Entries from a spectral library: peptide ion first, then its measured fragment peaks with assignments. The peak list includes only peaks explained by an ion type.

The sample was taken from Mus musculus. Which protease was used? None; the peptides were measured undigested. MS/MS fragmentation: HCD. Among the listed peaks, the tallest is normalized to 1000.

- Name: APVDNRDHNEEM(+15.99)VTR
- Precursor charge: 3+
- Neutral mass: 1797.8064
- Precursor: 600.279
│ m/e │ I(rel) │ Annotation │
│ 110.0719 │ 56 │ imm(H) │
│ 141.1026 │ 348 │ a2 │
│ 169.0976 │ 323 │ b2 │
│ 169.1340 │ 138 │ PV-CO internal │
│ 175.1194 │ 92 │ y1 │
│ 197.1291 │ 57 │ PV internal │
│ 268.1663 │ 40 │ b3 │
│ 312.1559 │ 60 │ PVD internal │
│ 375.2361 │ 36 │ y3 │
│ 383.1929 │ 44 │ b4 │
│ 453.2160 │ 93 │ b8++ │
│ 458.2729 │ 42 │ y4-CH4SO │
│ 510.2381 │ 90 │ b9++ │
│ 516.2339 │ 68 │ y8++ │
│ 522.2724 │ 36 │ y4 │
│ 544.2489 │ 43 │ y13+++ │
│ 544.5817 │ 56 │ y13+++ iso1 │
│ 574.7591 │ 70 │ b10++ │
│ 576.5986 │ 1000 │ y14+++ │
│ 578.9449 │ 424 │ precursor-CH4SO+++ │
│ 587.3165 │ 53 │ y5-CH4SO │
│ 594.2742 │ 103 │ precursor-H2O+++ │
│ 594.6049 │ 178 │ precursor-NH3+++ │
│ 639.2802 │ 30 │ b11++ │
│ 651.3146 │ 69 │ y5 │
│ 676.8204 │ 115 │ y11-CH4SO++ │
│ 697.3282 │ 30 │ PVDNRD internal │
│ 708.8195 │ 163 │ y11++ │
│ 716.3591 │ 42 │ y6-CH4SO │
│ 734.3338 │ 172 │ y12-CH4SO++ │
│ 757.8223 │ 43 │ y12-NH3++ │
│ 766.3330 │ 361 │ y12++ │
│ 768.3646 │ 48 │ b7 │
│ 780.3572 │ 78 │ y6 │
│ 783.8681 │ 264 │ y13-CH4SO++ │
│ 806.8618 │ 29 │ y13-H2O++ │
│ 807.3580 │ 48 │ y13-NH3++ │
│ 815.8672 │ 462 │ y13++ │
│ 830.4014 │ 54 │ y7-CH4SO │
│ 832.3940 │ 82 │ y14-CH4SO++ │
│ 864.3932 │ 142 │ y14++ │
│ 894.4003 │ 60 │ y7 │
Confidence: 0.99